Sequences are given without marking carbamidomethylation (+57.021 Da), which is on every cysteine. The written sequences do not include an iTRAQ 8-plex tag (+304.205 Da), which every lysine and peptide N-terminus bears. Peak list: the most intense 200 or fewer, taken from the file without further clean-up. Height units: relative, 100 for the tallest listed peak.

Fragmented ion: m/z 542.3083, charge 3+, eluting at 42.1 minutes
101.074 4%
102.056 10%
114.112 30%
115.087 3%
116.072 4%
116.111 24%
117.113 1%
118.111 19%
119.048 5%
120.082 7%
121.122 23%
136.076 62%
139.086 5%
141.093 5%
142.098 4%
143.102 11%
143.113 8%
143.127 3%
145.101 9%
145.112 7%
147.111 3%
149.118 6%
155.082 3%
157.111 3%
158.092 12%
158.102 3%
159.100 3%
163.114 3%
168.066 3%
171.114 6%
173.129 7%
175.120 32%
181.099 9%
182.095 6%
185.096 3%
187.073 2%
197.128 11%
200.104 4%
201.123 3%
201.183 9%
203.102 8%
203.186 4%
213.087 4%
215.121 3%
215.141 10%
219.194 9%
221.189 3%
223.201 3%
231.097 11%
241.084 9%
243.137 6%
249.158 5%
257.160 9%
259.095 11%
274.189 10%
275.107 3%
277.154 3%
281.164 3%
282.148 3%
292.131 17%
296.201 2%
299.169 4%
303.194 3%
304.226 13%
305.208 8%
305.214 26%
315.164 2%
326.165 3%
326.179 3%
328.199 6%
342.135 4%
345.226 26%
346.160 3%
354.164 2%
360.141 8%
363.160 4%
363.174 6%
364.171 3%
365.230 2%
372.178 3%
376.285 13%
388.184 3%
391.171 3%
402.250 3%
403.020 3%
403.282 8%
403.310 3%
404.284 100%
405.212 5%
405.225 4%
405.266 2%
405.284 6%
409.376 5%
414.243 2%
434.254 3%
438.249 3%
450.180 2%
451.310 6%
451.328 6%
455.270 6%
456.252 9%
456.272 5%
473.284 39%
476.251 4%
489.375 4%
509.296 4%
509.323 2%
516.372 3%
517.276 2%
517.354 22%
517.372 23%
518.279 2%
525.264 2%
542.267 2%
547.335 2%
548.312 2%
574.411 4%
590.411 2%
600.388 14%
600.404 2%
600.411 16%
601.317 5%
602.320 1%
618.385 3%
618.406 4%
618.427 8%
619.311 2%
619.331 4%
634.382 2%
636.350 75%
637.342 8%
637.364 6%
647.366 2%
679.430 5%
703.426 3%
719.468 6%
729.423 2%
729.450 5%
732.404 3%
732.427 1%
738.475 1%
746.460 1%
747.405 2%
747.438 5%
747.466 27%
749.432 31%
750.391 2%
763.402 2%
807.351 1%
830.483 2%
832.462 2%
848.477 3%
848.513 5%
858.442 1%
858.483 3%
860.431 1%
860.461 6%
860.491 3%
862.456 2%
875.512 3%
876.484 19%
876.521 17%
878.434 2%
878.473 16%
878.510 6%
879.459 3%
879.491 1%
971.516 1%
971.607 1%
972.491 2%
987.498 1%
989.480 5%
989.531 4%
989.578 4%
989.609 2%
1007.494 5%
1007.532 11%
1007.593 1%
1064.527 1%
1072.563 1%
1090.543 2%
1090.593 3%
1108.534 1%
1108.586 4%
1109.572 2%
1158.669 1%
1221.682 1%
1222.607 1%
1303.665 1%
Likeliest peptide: VLTEELYQAVR - 0.99
PTMs: only the fixed ones | Molecular formula: C66[13C]7H121N18[15N]O22 | Explained intensity: 62% | Cleavages seen: 10 of 10 | Residues the ladder does not order: none
Peak assignments: 404.284 -> b1 | 636.350 -> y5 | 136.076 -> imm(Y) | 473.284 -> y4 | 175.120 -> y1 | 749.432 -> y6 | 114.112 -> reporter ion | 747.466 -> b4 | 305.214 -> cleaved tag | 345.226 -> y3 | 116.111 -> reporter ion | 517.372 -> b2 | 121.122 -> reporter ion | 118.111 -> reporter ion | 876.484 -> b5 | 292.131 -> int YQ | 600.411 -> b3-H2O | 878.473 -> y7 | 376.285 -> a1 | 158.092 -> y1-NH3 | 231.097 -> int TE | 197.128 -> int LT-H2O | 1007.532 -> y8 | 259.095 -> int EE | 274.189 -> y2 | 215.141 -> int LT | 102.056 -> imm(E) | 241.084 -> int EE-H2O | 257.160 -> y2-NH3 | 456.252 -> y4-NH3 | 360.141 -> int TEE | 203.102 -> int TE-CO | 328.199 -> y3-NH3 | 243.137 -> int EL | 860.461 -> y7-H2O | 719.468 -> a4 | 171.114 -> int AV | 405.212 -> int LYQ | 729.450 -> b4-H2O | 249.158 -> int LY-CO | 619.331 -> y5-NH3 | 213.087 -> int TE-H2O | 476.251 -> int LYQA | 618.406 -> b3 | 1108.586 -> y9 | 200.104 -> int QA | 989.578 -> b6 | 489.375 -> a2 | 732.404 -> y6-NH3 | 277.154 -> int LY | 858.483 -> b5-H2O | 157.111 -> y1-H2O | 372.178 -> int EEL | 590.411 -> a3 | 1090.543 -> y9-H2O | 117.113 -> reporter ion

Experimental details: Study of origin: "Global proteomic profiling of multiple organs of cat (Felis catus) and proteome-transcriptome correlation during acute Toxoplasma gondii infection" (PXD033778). Species of origin: Felis catus. The sample: time: 7 days post-infection. The protease used was trypsin. Note that the instrument was TripleTOF 5600.